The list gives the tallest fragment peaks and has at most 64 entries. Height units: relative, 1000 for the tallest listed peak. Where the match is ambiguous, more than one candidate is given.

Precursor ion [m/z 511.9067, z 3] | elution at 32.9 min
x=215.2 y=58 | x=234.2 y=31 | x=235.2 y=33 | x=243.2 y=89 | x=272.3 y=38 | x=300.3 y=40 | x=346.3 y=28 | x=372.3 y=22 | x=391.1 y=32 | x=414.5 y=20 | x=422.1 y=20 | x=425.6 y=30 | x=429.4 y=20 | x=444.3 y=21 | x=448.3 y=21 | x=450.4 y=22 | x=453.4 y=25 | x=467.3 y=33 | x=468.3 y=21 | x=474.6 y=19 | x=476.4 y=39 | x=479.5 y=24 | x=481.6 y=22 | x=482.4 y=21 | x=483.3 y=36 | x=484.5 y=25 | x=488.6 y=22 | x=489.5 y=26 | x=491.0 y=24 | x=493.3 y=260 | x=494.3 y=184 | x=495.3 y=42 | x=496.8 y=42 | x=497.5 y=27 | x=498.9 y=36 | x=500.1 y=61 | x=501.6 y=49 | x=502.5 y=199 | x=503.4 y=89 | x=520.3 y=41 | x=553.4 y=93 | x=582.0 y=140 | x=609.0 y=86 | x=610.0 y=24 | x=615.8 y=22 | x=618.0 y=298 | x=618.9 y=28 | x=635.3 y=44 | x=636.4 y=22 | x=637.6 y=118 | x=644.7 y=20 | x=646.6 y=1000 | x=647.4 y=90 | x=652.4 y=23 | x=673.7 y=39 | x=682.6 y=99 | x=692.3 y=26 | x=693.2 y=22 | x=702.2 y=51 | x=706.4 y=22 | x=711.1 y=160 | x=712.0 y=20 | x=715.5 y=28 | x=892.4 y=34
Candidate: unassigned
Precursor neutral mass: 1532.698 Da

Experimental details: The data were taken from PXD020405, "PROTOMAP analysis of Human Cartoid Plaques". The sample was sourced from Homo sapiens. Sample conditions: material: carotid atherosclerotic plaque tissue; clinical group: carotid atherosclerosis; method: SDS-PAGE in-gel tryptic digest, label-free LC-MS/MS; fraction: gel band 14. The protein sample was treated with trypsin for digestion. Fragmented by CID. The fragment scans are low resolution (about ±0.5 m/z).